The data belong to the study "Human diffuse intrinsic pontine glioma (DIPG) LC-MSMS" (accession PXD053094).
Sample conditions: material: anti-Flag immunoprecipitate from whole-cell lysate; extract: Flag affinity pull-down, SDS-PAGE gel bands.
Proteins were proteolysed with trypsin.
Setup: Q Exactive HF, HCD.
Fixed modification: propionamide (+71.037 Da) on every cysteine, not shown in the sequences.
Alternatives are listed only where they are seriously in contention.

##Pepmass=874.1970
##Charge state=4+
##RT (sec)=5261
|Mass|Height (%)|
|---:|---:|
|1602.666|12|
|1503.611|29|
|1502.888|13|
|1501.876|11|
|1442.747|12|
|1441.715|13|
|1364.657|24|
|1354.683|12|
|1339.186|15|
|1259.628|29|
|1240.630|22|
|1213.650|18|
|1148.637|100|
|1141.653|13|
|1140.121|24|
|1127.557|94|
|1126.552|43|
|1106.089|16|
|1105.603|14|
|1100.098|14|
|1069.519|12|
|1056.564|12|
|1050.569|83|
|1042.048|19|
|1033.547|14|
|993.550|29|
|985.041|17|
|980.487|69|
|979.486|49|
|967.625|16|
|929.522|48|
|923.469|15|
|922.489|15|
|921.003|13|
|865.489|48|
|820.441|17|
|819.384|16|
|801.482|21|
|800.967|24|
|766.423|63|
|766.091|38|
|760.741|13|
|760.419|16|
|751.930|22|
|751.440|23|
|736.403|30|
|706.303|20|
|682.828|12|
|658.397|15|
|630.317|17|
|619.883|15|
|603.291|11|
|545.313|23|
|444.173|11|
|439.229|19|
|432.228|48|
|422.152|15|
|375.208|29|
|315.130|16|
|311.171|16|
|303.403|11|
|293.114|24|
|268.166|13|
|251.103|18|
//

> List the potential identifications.
GQEEYVLSYEPVNQQEVNYTRPVIILGPMK - 99%

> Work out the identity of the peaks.
1148.637	y20(2+)
1050.569	y18(2+)
766.423	y20(3+) 13C
432.228	y4
929.522	y16(2+)
865.489	y15(2+)
766.091	y20(3+)
993.550	y17(2+)
375.208	y3
800.967	y14(2+)
293.114	internal-EY
1140.121	y20-NH3(2+)
751.440	y13(2+)
545.313	y5
706.303	b6
1042.048	y18-NH3(2+)
439.229	internal-PVNQ
251.103	internal-SY
985.041	y17-NH3(2+)
315.130	b3
819.384	b7
311.171	internal-PVN
658.397	y6
1100.098	y19(2+)
268.166	internal-LGP
1502.888	y13 13C
921.003	y16-NH3(2+)
444.173	b4
1501.876	y13

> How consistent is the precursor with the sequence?
The calculated m/z comes out at 874.1973, for an error of -0.3 ppm.

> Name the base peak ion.
It is y20(2+) at m/z 1148.637: the last 20 residues (PVNQQEVNYTRPVIILGPMK), charge 2+.

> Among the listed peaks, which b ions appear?
b3, b4, b6 and b7.